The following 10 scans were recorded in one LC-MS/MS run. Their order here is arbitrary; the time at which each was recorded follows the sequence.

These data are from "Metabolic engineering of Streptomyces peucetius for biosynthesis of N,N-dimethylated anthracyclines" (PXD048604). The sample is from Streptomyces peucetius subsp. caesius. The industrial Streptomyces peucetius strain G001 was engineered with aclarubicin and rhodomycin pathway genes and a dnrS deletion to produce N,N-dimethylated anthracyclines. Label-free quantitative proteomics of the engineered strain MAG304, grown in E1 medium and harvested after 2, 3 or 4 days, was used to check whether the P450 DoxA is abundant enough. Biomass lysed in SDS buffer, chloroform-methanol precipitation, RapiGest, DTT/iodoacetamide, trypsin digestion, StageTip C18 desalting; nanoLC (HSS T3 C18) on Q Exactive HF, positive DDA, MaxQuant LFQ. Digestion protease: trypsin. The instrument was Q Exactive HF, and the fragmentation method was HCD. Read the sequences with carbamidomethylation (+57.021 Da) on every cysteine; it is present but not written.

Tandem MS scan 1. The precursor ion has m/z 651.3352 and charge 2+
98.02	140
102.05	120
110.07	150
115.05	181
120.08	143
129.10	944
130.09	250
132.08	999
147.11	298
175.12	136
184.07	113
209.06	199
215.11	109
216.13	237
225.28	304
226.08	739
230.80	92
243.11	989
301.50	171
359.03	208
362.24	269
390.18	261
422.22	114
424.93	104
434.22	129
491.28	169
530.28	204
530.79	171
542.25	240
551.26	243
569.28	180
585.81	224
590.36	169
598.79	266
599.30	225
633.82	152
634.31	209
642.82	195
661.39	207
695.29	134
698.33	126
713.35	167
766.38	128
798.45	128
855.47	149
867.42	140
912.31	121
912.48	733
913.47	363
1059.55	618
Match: NQFGGHAVESKK 0.99
Fragment ions:
102.05: immonium E
110.07: immonium H
115.05: int(GG)
120.08: immonium F
129.10: y1-H2O
130.09: y1-NH3
147.11: y1
215.11: a2
216.13: int(SK)
226.08: b2-NH3
243.11: b2
362.24: y3
390.18: b3
491.28: y4
530.28: y10(2+)
569.28: b11-H2O(2+)
585.81: y11-NH3(2+)
590.36: y5
642.82: p-NH3(2+)
661.39: y6
695.29: b7-NH3
798.45: y7
855.47: y8
912.48: y9
1059.55: y10
RT (min): 16.6

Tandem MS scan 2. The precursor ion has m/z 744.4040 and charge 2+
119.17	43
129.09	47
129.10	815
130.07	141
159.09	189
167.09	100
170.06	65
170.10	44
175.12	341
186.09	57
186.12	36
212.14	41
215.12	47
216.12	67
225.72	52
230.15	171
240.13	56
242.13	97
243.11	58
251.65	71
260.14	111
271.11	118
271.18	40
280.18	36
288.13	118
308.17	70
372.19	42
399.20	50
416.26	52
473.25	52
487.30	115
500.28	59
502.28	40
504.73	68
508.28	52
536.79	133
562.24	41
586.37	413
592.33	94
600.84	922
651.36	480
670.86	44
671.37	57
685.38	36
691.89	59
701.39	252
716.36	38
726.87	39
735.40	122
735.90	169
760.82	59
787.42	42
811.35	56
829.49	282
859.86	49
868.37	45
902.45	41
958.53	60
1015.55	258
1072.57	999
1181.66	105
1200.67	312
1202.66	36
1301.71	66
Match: WTKGGEKDVAQIR 0.99
Fragment ions:
159.09: immonium W
175.12: y1
186.12: int(KG)
212.14: int(TK-H2O)
230.15: int(TK)
260.14: a2
271.18: y2-NH3
288.13: b2
372.19: int(KGGE)
399.20: b3-NH3
416.26: y3
473.25: b4
487.30: y4
508.28: y9(2+)
536.79: y10(2+)
586.37: y5
592.33: y11-NH3(2+)
600.84: y11(2+)
651.36: y12(2+)
701.39: y6
735.40: p-H2O(2+)
735.90: p-NH3(2+)
829.49: y7
902.45: b8
958.53: y8
1015.55: y9
1072.57: y10
1200.67: y11
1301.71: y12
RT (min): 22.8

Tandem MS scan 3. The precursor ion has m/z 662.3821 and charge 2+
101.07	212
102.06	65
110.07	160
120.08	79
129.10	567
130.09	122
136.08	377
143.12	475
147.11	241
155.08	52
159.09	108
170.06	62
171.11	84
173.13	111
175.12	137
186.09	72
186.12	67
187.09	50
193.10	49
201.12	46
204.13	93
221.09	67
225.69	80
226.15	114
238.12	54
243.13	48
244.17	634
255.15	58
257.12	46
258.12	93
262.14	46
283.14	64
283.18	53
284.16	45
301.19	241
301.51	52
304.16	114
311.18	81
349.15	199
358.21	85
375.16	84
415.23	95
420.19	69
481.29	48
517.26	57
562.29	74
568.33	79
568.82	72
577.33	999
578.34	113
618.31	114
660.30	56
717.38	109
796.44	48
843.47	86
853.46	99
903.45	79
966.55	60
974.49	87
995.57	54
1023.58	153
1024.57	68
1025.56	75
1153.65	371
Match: AVPGRPLAFGGPGK 0.99
Fragment ions:
120.08: immonium F
129.10: y1-H2O
130.09: y1-NH3
143.12: a2
147.11: y1
155.08: int(PG)
171.11: b2
186.12: y2-H2O
204.13: y2
283.18: y3-H2O
284.16: y3-NH3
301.19: y3
311.18: int(PGR)
358.21: y4
415.23: y5
481.29: b5
562.29: y6
568.82: y12-NH3(2+)
577.33: y12(2+)
578.34: b6
843.47: y9
966.55: b10
1023.58: b11
1153.65: y12
Looks chimeric with: YGQAWVTTGDPK [z=2] - b2 221.09, y2 244.17, b3 349.15, b4 420.19, y5 517.26, y6 618.31, y9 974.49
RT (min): 33.9

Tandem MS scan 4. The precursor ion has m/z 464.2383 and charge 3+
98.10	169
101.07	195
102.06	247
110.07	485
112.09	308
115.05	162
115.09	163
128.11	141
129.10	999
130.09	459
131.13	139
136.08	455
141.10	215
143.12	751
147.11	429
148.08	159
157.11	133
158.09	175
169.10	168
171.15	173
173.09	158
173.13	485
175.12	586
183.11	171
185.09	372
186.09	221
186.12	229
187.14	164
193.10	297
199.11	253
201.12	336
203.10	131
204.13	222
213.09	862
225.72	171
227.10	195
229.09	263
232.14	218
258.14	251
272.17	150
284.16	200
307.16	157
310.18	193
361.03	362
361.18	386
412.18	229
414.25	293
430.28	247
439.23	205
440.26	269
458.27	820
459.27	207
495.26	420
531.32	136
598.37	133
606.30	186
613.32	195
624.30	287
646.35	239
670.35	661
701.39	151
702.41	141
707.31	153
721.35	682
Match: RVTTPDPEGQYK 0.99
Fragment ions:
101.07: immonium Q
102.06: immonium E
112.09: immonium R-NH3
129.10: y1-H2O
130.09: y1-NH3
136.08: immonium Y
147.11: y1
310.18: y2
361.18: y6(2+)
412.18: int(PEGQ)
430.28: a4
440.26: b4-H2O
458.27: b4
495.26: y4
624.30: y5
670.35: b6
721.35: y6
RT (min): 23.2

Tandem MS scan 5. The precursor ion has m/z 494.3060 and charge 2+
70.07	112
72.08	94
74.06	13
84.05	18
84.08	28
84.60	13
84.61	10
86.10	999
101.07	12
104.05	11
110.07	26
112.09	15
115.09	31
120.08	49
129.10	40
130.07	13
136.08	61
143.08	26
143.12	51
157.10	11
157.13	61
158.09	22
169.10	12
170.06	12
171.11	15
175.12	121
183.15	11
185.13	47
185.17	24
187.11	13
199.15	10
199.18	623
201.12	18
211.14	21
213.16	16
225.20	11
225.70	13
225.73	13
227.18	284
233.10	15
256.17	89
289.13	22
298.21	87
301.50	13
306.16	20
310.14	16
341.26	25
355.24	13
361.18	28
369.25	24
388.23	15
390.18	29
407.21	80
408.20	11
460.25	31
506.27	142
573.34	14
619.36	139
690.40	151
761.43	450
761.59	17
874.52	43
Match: LLAALVTMR 0.99
Fragment ions:
72.08: immonium V
74.06: immonium T
86.10: immonium L/I
104.05: immonium M
112.09: immonium R-NH3
115.09: int(AA-CO)
143.08: int(AA)
157.13: int(LA-CO)
158.09: y1-NH3
175.12: y1
185.13: int(LA)
185.17: int(LV-CO)
199.18: a2
201.12: int(VT)
213.16: int(LV)
227.18: b2
233.10: int(TM)
256.17: int(LAA)
289.13: y2-NH3
298.21: b3
306.16: y2
341.26: a4
355.24: int(AALV)
369.25: b4
390.18: y3-NH3
407.21: y3
506.27: y4
619.36: y5
690.40: y6
761.43: y7
874.52: y8
RT (min): 51.1

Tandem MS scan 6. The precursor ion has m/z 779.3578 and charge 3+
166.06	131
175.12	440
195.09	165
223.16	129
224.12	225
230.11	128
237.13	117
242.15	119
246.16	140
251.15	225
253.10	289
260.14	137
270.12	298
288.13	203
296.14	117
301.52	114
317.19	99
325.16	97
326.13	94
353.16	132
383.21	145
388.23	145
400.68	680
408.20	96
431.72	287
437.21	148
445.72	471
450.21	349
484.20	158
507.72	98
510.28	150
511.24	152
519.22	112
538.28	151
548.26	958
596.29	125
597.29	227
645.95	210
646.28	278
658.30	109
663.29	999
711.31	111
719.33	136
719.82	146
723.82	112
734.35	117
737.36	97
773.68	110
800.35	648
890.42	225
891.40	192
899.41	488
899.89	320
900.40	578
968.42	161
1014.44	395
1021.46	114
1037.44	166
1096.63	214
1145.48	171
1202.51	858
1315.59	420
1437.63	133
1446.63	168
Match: WTLHGTGHMLGMDVHDCAAAR 0.99
Fragment ions:
175.12: y1
195.09: int(HG)
223.16: int(LH-CO)
237.13: int(VH)
246.16: y2
251.15: int(LH)
253.10: int(HD)
260.14: a2
270.12: b2-H2O
288.13: b2
296.14: int(HGT)
317.19: y3
326.13: int(GHM)
353.16: int(HGTG)
383.21: b3-H2O
388.23: y4
400.68: y7(2+)
445.72: b8(2+)
450.21: y8(2+)
507.72: y9(2+)
510.28: a4
511.24: b9(2+)
538.28: b4
548.26: y5
596.29: b11(2+)
645.95: y18(3+)
646.28: y18(3+) 13C
658.30: y12(2+)
663.29: y6
719.33: b13(2+)
719.82: b13(2+) 13C
723.82: y13(2+)
773.68: p-NH3(3+)
800.35: y7
890.42: b8
899.41: y8
899.89: y17(2+)
900.40: y17(2+) 13C
968.42: y18(2+)
1014.44: y9
1021.46: b9
1145.48: y10
1202.51: y11
1315.59: y12
1437.63: b13
1446.63: y13
RT (min): 39.9

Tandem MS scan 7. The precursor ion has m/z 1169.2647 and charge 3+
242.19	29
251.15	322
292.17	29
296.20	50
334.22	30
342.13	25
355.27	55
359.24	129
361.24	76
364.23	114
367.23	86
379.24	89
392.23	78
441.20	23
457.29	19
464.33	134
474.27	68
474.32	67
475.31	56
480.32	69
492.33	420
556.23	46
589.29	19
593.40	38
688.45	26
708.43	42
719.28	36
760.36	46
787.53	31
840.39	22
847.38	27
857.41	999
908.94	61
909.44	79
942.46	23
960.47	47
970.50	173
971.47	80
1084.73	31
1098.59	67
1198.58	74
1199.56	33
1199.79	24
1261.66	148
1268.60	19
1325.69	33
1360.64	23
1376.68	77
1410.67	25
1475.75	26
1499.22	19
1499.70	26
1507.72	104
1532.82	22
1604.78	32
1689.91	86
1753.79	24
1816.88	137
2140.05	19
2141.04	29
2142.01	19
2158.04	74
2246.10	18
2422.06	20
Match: KLHIPVVAILDTNCDPDEVDYKIPGNDDAIR 0.99
Fragment ions:
242.19: b2
251.15: int(LH)
292.17: int(YK)
296.20: int(PVV)
342.13: int(PDE)
359.24: y3
361.24: b3-H2O
364.23: int(LHI)
367.23: int(PVVA)
379.24: b3
441.20: int(PDEV)
464.33: a4
474.27: y4
474.32: b4-H2O
475.31: b4-NH3
480.32: int(PVVAI)
492.33: b4
556.23: int(PDEVD)
589.29: y5
593.40: int(PVVAIL)
688.45: b6
760.36: y7
787.53: b7
840.39: y8-NH3
857.41: y8
908.94: y16(2+)
909.44: y16(2+) 13C
970.50: y9
1084.73: b10
1098.59: y10
1261.66: y11
1376.68: y12
1475.75: y13
1499.22: y27-NH3(2+)
1507.72: y27(2+)
1604.78: y14
1689.91: b15
1816.88: y16
2422.06: y21
RT (min): 56.6

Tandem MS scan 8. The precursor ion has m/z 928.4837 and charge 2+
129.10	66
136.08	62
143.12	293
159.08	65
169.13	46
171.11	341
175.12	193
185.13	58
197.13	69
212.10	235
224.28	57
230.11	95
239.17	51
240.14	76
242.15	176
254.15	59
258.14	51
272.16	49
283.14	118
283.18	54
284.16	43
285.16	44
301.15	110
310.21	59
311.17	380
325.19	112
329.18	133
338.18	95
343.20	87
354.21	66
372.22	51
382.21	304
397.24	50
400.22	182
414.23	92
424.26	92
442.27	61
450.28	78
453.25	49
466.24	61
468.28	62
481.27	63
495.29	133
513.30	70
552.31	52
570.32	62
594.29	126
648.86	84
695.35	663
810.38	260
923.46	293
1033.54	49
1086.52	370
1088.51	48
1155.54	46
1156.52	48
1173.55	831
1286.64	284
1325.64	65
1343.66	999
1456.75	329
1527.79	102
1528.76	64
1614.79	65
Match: AVASALGLSYLDTGAQYR 0.99
Fragment ions:
136.08: immonium Y
143.12: a2
159.08: int(AS)
171.11: b2
175.12: y1
185.13: int(AL)
212.10: int(ASA-H2O)
230.11: int(ASA)
240.14: int(VAS-H2O)
242.15: b3
254.15: int(SAL-H2O)
258.14: int(VAS)
272.16: int(SAL)
311.17: b4-H2O
329.18: b4
338.18: y2
343.20: int(ASAL)
372.22: a5
382.21: b5-H2O
400.22: b5
466.24: y3
495.29: b6-H2O
513.30: b6
552.31: b7-H2O
570.32: b7
594.29: y5
695.35: y6
810.38: y7
923.46: y8
1086.52: y9
1155.54: y10-H2O
1156.52: y10-NH3
1173.55: y10
1286.64: y11
1343.66: y12
1456.75: y13
1527.79: y14
RT (min): 54.1

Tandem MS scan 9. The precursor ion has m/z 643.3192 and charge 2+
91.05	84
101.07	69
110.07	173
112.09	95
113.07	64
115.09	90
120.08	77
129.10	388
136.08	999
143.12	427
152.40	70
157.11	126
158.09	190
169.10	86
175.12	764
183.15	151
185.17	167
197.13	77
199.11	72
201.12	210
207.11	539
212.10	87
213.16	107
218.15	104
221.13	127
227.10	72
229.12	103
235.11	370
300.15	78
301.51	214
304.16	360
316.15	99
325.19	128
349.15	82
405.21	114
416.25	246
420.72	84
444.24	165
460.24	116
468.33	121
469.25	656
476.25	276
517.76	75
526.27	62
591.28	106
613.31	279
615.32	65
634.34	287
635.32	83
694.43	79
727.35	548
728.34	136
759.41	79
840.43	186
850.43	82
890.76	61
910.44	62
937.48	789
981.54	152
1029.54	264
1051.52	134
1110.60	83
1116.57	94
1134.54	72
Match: YANPLNHATER 0.99
Fragment ions:
110.07: immonium H
112.09: immonium R-NH3
136.08: immonium Y
157.11: y1-H2O
158.09: y1-NH3
175.12: y1
207.11: a2
212.10: int(NP)
235.11: b2
304.16: y2
325.19: int(NPL)
349.15: b3
405.21: y3
420.72: y7(2+)
460.24: y8-H2O(2+)
469.25: y8(2+)
476.25: y4
517.76: y9-NH3(2+)
526.27: y9(2+)
613.31: y5
727.35: y6
840.43: y7
937.48: y8
1051.52: y9
RT (min): 26.5

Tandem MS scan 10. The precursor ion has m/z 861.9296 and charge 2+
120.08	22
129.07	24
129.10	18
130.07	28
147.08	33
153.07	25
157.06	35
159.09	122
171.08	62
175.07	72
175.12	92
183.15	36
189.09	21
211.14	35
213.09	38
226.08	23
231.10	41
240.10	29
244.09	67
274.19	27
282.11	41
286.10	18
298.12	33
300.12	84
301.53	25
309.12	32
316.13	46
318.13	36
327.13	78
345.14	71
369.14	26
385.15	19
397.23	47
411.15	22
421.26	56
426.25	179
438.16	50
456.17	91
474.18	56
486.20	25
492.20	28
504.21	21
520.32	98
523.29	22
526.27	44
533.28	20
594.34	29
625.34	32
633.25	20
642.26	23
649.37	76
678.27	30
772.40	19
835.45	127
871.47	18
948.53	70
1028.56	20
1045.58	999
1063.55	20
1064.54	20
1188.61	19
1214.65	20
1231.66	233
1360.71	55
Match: SSSTEWPLWEVFVR 0.99
Fragment ions:
120.08: immonium F
147.08: a2
157.06: b2-H2O
159.09: immonium W
171.08: int(ST-H2O)
175.07: b2
175.12: y1
183.15: int(PL-CO)
189.09: int(ST)
211.14: int(PL)
213.09: int(TE-H2O)
231.10: int(TE)
244.09: b3-H2O
274.19: y2
298.12: int(EW-H2O)
300.12: int(STE-H2O)
316.13: int(EW)
318.13: int(STE)
345.14: b4-H2O
397.23: int(WPL)
421.26: y3
474.18: b5-H2O
492.20: b5
504.21: int(STEW)
520.32: y4
523.29: y8(2+)
526.27: int(EWPL)
625.34: int(PLWEV)
649.37: y5
678.27: b6
772.40: int(PLWEVF)
835.45: y6
948.53: y7
1028.56: y8-NH3
1045.58: y8
1231.66: y9
1360.71: y10
RT (min): 67.1